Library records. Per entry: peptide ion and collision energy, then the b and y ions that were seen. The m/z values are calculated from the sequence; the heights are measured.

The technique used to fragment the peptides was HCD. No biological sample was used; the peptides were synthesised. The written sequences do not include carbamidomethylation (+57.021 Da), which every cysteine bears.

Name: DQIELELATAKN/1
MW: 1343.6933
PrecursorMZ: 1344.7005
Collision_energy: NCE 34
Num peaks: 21
133.061 5 y1
244.093 75 b2
261.156 25 y2
332.193 12 y3
357.177 53 b3
433.241 24 y4
486.219 100 b4
504.278 29 y5
599.304 55 b5
617.362 27 y6
728.346 84 b6
746.404 13 y7
841.430 34 b7
859.488 10 y8
912.467 18 b8
988.531 3 y9
1013.515 5 b9
1084.552 2 b10
1101.615 2 y10
1212.647 1 b11
1229.674 4 y11

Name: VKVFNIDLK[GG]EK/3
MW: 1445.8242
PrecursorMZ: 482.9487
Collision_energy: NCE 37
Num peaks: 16
147.113 13 y1
228.171 31 b2
276.155 35 y2
294.679 3 b5^2+
327.239 21 b3
474.307 7 b4
518.293 100 y3
588.350 27 b5
631.377 70 y4
674.385 2 y10^2+
701.434 5 b6
746.404 75 y5
816.461 8 b7
859.488 11 y6
973.531 6 y7
1120.600 4 y8

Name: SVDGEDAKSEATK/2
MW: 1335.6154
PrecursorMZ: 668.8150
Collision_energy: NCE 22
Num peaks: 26
147.113 12 y1
187.108 21 b2
248.160 10 y2
302.135 10 b3
319.198 16 y3
359.156 3 b4
448.240 2 y4
488.199 7 b5
489.741 2 y9^2+
518.251 73 y10^2+
535.272 14 y5
575.765 100 y11^2+
595.762 3 b12^2+
603.226 11 b6
625.299 5 y12^2+
663.367 10 y6
674.263 6 b7
734.404 18 y7
802.358 5 b8
849.431 18 y8
978.474 4 y9
1018.432 10 b10
1035.495 8 y10
1089.469 6 b11
1150.522 27 y11
1190.517 8 b12

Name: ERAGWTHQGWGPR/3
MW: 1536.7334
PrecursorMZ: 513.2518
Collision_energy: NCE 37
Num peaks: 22
175.119 10 y1
272.172 7 y2
286.151 6 b2
286.651 4 y5^2+
329.193 22 y3
357.188 1 b3
414.210 8 b4
419.209 11 y7^2+
419.701 13 b7^2+
469.733 3 y8^2+
483.731 9 b8^2+
512.241 5 b9^2+
515.273 14 y4
572.294 100 y5
591.284 4 y10^2+
600.289 18 b5
633.792 4 b11^2+
700.353 75 y6
701.337 55 b6
837.411 14 y7
838.395 18 b7
938.459 4 y8

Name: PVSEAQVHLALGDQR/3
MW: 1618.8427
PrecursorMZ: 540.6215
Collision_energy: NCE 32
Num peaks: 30
175.119 8 y1
197.128 32 b2
284.160 6 b3
303.178 100 y2
413.203 4 b4
418.204 2 y3
424.717 20 b8^2+
455.249 18 y8^2+
475.226 16 y4
481.259 6 b9^2+
484.240 3 b5
504.783 4 y9^2+
516.777 7 b10^2+
568.812 4 y10^2+
573.319 2 b11^2+
588.310 18 y5
604.331 17 y11^2+
612.299 7 b6
659.347 52 y6
668.852 7 y12^2+
711.367 6 b7
712.368 86 y13^2+
723.373 1 b14^2+
761.902 28 y14^2+
772.431 32 y7
848.426 2 b8
909.490 33 y8
1008.559 10 y9
1136.617 2 y10
1207.654 1 y11

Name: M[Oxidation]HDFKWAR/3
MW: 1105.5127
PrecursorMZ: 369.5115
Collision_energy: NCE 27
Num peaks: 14
175.119 13 y1
216.621 3 y3^2+
246.156 25 y2
280.669 9 y4^2+
285.102 16 b2
354.203 31 y5^2+
400.129 27 b3
411.716 6 y6^2+
432.235 100 y3
480.246 12 y7^2+
547.197 5 b4
560.330 11 y4
707.399 3 y5
822.426 2 y6

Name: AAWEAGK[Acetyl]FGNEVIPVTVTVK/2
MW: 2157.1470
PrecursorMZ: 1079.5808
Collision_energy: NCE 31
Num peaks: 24
147.113 5 y1
246.181 2 y2
329.161 9 b3
347.229 16 y3
446.297 7 y4
458.203 14 b4
529.241 9 b5
547.345 16 y5
586.262 5 b6
743.466 100 y7
756.367 13 b7
856.550 16 y8
903.436 5 b8
955.619 9 y9
960.457 2 b9
1084.661 7 y10
1198.704 4 y11
1203.543 3 b11
1255.726 22 y12
1402.794 20 y13
1415.695 1 b13
1572.900 3 y14
1629.921 7 y15
1700.958 3 y16

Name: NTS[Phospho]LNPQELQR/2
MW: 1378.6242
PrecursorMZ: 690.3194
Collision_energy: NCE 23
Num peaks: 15
175.119 7 y1
216.098 10 b2
303.178 4 y2
383.096 4 b3
385.711 6 y6^2+
416.262 8 y3
545.304 7 y4
610.223 28 b5
633.298 6 y10^2+
770.416 100 y6
884.458 45 y7
964.377 3 b8
997.543 16 y8
1164.541 12 y9
1205.520 3 b10

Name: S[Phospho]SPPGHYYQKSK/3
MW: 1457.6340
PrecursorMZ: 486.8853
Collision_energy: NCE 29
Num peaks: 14
147.113 4 y1
234.145 6 y2
362.240 3 y3
408.716 7 y6^2+
477.246 6 y7^2+
490.298 6 y4
505.756 6 y8^2+
554.283 100 y9^2+
602.809 99 y10^2+
646.325 9 y11^2+
653.362 9 y5
816.425 6 y6
1010.505 2 y8
1107.558 4 y9

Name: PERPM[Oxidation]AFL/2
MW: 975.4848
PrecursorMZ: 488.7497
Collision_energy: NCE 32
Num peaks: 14
132.102 34 y1
227.103 7 b2
240.632 1 b4^2+
279.170 28 y2
314.150 67 b5^2+
349.668 76 b6^2+
383.204 19 b3
423.202 15 b7^2+
594.296 3 y5
627.292 26 b5
698.329 100 b6
750.397 10 y6
845.397 33 b7
879.439 17 y7

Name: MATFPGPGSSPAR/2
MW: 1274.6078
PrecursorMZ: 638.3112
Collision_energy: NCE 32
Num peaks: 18
175.119 2 y1
203.085 12 b2
304.133 22 b3
336.177 12 y7^2+
343.209 3 y3
364.688 3 y8^2+
413.214 38 y9^2+
430.241 2 y4
451.201 1 b4
486.749 10 y10^2+
517.273 2 y5
574.294 2 y6
671.347 11 y7
728.369 15 y8
825.421 100 y9
972.490 6 y10
1073.537 4 y11
1144.575 1 y12

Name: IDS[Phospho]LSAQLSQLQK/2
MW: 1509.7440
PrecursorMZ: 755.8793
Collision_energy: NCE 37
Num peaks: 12
147.113 30 y1
229.118 39 b2
275.171 34 y2
388.255 53 y3
396.117 25 b3
516.314 29 y4
603.346 100 y5
716.430 73 y6
844.489 35 y7
915.526 67 y8
1002.558 89 y9
1115.642 7 y10

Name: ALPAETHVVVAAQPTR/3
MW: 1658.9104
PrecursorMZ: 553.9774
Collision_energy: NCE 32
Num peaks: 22
175.119 7 y1
185.128 21 b2
187.113 3 y3^2+
322.180 1 y6^2+
371.714 2 y7^2+
373.219 43 y3
501.278 18 y4
539.312 9 y10^2+
572.315 38 y5
589.836 7 y11^2+
643.352 65 y6
644.356 14 b13^2+
654.357 7 y12^2+
689.875 20 y13^2+
738.402 100 y14^2+
742.421 69 y7
819.436 1 b8
841.489 59 y8
918.504 2 b9
940.557 21 y9
1077.616 7 y10
1178.664 3 y11

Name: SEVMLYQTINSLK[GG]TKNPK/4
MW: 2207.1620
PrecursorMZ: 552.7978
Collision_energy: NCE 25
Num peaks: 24
147.113 8 y1
217.082 50 b2
244.166 10 y2
294.179 2 y5^2+
316.150 20 b3
358.208 6 y3
447.191 16 b4
471.790 2 y7^2+
495.951 3 y12^3+
515.306 14 y8^2+
550.305 6 y13^3+
560.275 30 b5
572.328 68 y9^2+
587.351 6 y5
588.000 4 y14^3+
628.870 39 y10^2+
631.680 9 y15^3+
664.703 5 y16^3+
679.394 100 y11^2+
743.423 39 y12^2+
824.954 28 y13^2+
829.489 5 y6
881.497 26 y14^2+
952.444 3 b8